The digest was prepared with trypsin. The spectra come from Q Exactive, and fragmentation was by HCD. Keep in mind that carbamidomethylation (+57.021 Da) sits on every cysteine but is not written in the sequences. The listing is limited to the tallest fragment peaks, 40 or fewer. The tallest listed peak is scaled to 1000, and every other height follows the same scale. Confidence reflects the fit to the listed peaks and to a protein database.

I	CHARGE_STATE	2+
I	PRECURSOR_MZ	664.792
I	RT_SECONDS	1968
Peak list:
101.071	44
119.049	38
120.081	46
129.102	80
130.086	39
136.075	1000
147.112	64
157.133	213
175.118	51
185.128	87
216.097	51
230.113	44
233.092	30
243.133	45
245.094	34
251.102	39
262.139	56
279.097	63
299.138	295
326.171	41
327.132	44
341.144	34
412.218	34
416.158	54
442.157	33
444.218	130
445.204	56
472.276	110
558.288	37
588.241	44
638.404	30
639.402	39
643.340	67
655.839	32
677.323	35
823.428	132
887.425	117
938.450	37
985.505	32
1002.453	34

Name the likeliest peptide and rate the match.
{"YYDPM[Oxidation]GNPLDK": "95%"}

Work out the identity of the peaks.
- 129.102: y1-H2O
- 130.086: y1-NH3
- 136.075: Y immonium
- 147.112: y1
- 245.094: internal PM[Oxidation]
- 251.102: internal YD-CO
- 262.139: y2
- 279.097: internal YD
- 299.138: a2
- 326.171: internal PLD
- 327.132: b2
- 412.218: y8-CH4SO++
- 416.158: internal PM[Oxidation]GN
- 442.157: b3
- 444.218: y8++
- 472.276: y4
- 643.340: y6
- 823.428: y8-CH4SO
- 887.425: y8
- 938.450: y9-CH4SO
- 1002.453: y9

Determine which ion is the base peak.
m/z: 136.075 | Ion: Y immonium | Description: the immonium ion of tyrosine

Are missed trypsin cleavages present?
Count: 0.

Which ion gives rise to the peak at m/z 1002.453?
The peak at m/z 1002.453 is assigned to y9, which represents the last 9 residues (DPMGNPLDK), charge 1+.